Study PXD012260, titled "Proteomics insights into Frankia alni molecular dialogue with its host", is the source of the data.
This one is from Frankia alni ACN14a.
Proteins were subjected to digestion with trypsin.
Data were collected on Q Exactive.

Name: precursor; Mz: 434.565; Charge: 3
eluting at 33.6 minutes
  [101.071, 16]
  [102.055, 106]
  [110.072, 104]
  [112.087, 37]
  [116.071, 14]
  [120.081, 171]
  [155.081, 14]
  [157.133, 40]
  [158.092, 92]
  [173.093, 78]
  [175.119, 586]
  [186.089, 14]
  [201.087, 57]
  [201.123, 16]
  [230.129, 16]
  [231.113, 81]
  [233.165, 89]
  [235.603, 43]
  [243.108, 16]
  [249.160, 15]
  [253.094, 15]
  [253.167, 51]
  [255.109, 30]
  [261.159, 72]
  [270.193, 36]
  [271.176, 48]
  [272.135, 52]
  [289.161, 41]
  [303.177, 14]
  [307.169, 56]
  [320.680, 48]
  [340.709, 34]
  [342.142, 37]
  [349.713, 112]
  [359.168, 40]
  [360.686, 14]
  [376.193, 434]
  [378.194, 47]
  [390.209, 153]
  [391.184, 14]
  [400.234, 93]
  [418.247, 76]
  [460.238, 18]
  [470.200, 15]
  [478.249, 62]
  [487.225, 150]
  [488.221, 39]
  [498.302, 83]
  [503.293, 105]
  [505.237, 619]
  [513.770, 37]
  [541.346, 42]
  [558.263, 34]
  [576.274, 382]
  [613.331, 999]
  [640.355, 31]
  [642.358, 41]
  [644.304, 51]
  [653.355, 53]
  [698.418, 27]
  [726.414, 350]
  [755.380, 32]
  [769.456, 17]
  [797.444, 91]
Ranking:
1) IRLDDLAESNR (prob. 0.99)
Modifications: none; Elemental formula: C53H92N18O20; Theoretical neutral mass: 1300.6735 Da; Cleavages seen: 8 of 10; Source protein: Aminopeptidase N (FRAAL1858, Q0RPM3); Taxon: Frankia alni; Precursor neutral mass: 1300.673 Da; Order taken from the database: I1-R2, L3-D4
Labelled peaks: immonium E at 102.055; immonium R-NH3 at 112.087; y1-NH3 at 158.092; internal-AE-CO at 173.093; y1 at 175.119; internal-AE at 201.087; b2-NH3 at 253.167; b2 at 270.193; y2-NH3 at 272.135; y2 at 289.161; b5²⁺ at 307.169; y3-NH3 at 359.168; y3 at 376.193; y4-H2O at 487.225; b4 at 498.302; y4 at 505.237; y5-H2O at 558.263; y5 at 576.274; b5 at 613.331; a6 at 698.418; b6 at 726.414; a7 at 769.456; b7 at 797.444